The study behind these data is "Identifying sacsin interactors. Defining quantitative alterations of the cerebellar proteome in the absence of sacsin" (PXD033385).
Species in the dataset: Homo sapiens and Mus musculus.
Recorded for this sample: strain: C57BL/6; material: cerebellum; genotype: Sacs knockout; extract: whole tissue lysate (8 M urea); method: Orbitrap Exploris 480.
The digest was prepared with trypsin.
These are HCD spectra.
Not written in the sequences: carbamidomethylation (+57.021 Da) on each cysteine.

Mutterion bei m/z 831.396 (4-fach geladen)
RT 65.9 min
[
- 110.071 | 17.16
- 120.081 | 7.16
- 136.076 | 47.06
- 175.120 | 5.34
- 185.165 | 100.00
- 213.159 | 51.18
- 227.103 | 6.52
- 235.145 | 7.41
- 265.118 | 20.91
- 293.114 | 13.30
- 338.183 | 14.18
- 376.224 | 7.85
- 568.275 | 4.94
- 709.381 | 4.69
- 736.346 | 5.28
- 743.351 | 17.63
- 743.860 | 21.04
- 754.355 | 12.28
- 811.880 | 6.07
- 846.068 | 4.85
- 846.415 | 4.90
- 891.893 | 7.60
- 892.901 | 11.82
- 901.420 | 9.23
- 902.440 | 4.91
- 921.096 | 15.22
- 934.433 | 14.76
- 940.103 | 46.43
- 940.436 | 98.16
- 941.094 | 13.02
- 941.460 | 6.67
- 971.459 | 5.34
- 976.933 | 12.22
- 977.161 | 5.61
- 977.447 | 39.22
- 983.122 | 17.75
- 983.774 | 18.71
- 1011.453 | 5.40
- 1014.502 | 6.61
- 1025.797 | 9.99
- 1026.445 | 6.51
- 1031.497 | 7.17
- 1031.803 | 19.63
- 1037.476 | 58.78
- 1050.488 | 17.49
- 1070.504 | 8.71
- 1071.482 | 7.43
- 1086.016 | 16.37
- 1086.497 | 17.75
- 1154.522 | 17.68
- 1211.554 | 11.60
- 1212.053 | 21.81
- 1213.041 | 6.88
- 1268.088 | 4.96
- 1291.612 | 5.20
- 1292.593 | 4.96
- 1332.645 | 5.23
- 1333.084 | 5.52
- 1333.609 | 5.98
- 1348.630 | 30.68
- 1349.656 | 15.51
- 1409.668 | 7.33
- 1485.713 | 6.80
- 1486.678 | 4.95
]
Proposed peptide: IVYEGPELNHAFGLCHHGNYLFWTEYR [very high, 99%]
Monoisotopic mass: 3321.5454 Da | Bonds covered: 21 of 26 | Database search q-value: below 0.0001 | Order not shown by the fragments: P6-E7, L8-N9, G13-L14, N19-Y20, T24-E25
Marked peaks: 110.071 Imm-H, 120.081 Imm-F, 136.076 Imm-Y, 175.120 y1, 185.165 a2, 213.159 b2, 227.103 int. PE, 265.118 int. YE-CO, 293.114 int. YE, 338.183 y2, 376.224 b3, 568.275 y4, 736.346 y5-H2O, 743.351 y11++, 754.355 y5, 811.880 y12++, 891.893 y13++, 901.420 y6, 921.096 y22+++, 940.103 y23+++, 940.436 y23+++ isotope, 976.933 y15++, 983.122 y24+++, 1014.502 y7, 1037.476 y25+++, 1050.488 y16++, 1070.504 y26+++, 1086.016 y17++, 1154.522 y18++, 1268.088 y20++, 1291.612 y9, 1348.630 y10, 1409.668 y23++, 1485.713 y11